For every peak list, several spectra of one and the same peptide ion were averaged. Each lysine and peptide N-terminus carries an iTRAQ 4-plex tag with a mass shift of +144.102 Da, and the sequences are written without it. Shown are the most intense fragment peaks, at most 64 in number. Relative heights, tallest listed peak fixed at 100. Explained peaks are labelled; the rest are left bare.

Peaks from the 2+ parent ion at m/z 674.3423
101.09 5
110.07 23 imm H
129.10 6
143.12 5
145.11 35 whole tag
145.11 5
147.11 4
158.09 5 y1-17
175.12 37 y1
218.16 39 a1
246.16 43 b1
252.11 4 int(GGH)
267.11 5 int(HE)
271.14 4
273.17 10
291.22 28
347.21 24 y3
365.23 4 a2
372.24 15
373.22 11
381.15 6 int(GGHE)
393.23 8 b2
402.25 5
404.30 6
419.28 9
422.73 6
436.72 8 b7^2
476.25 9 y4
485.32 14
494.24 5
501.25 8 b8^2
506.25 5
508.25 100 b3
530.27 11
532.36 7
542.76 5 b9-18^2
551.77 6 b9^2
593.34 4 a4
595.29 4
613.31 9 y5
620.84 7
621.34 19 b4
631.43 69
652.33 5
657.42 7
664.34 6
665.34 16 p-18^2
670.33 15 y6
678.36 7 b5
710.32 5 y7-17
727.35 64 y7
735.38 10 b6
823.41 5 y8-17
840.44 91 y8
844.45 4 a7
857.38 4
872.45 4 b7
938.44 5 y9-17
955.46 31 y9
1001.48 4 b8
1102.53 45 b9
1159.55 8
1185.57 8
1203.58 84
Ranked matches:
1) TFDLGGHETAR: 99%
Modified residues: only the fixed ones | Formula: C55[13C]3H90N17[15N]O19

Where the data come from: The sample under study is from Plasmodium falciparum. Fragmentation technique: HCD.